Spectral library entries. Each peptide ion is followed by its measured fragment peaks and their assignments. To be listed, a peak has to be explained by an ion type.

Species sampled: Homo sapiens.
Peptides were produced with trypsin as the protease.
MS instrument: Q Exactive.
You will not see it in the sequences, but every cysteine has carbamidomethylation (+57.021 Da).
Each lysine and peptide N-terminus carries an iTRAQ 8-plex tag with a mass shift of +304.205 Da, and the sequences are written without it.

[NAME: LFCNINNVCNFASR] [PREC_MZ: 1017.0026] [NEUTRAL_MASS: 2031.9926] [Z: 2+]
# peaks
133.043 = 10 = immonium C(cam) | 158.092 = 9 = y1-NH3 | 175.119 = 31 = y1 | 333.190 = 8 = y3 | 390.299 = 24 = a1 |
418.293 = 100 = b1 | 480.259 = 7 = y4 | 537.368 = 12 = a2 | 565.362 = 19 = b2 | 594.297 = 10 = y5 |
754.329 = 14 = y6 | 839.438 = 18 = b4 | 853.396 = 9 = y7 | 952.519 = 7 = b5 | 967.434 = 10 = y8 |
1081.485 = 16 = y9 | 1194.563 = 8 = y10 | 1308.615 = 10 = y11 | 1468.638 = 13 = y12 | 1615.719 = 23 = y13
$$$$
Confidence: 99%

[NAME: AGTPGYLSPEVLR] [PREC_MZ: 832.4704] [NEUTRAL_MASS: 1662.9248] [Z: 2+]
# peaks
136.076 = 36 = immonium Y | 158.093 = 22 = y1-NH3 | 175.119 = 100 = y1 | 288.204 = 20 = y2 | 326.171 = 17 = internal PEV |
376.245 = 79 = b1 | 387.273 = 16 = y3 | 433.268 = 66 = b2 | 506.334 = 14 = a3 | 516.308 = 28 = y4 |
534.315 = 23 = b3 | 613.371 = 15 = y5 | 700.409 = 15 = y6 | 823.461 = 17 = p-H2O++ | 1130.621 = 67 = y10 |
1288.694 = 25 = y12 | 1358.738 = 18 = b11-H2O
$$$$
Confidence: 99%